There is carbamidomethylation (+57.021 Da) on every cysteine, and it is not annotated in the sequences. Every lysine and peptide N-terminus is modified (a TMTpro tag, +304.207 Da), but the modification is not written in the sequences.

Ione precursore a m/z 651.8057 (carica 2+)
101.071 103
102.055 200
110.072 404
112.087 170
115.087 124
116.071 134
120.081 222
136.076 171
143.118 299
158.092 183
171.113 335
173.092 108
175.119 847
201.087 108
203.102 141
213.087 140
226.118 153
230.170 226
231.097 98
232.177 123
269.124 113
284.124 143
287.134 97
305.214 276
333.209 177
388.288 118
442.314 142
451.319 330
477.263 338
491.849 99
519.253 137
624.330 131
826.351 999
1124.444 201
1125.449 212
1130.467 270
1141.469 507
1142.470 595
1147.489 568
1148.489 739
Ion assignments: {"y(1)+": 175.119, "y(5)+": 519.253, "y(7)+": 826.351, "b(2)+": 477.263, "b(3)+": 624.330, "y(1)-NH3+": 158.092, "y(2)-NH3+": 287.134, "Imm-E": 102.055, "Imm-R-NH3": 112.087, "Imm-F": 120.081, "tag ion": 305.214}
Candidate: GDFCGGTER
Match probability: 98%
Also possible: none found
Modifications: only the fixed ones; Elemental formula: C47[13C]7H84N14[15N]2O19S; Calculated mass: 1301.5995 Da; Cleavages seen: 4 of 8; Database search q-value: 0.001; Source protein: Protein Mis18-beta (OIP5, O43482); Residues: 18-26; Taxon: Homo sapiens

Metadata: The sample material stems from Homo sapiens. The enzyme used for digestion was trypsin. Instrument: Q Exactive, HCD.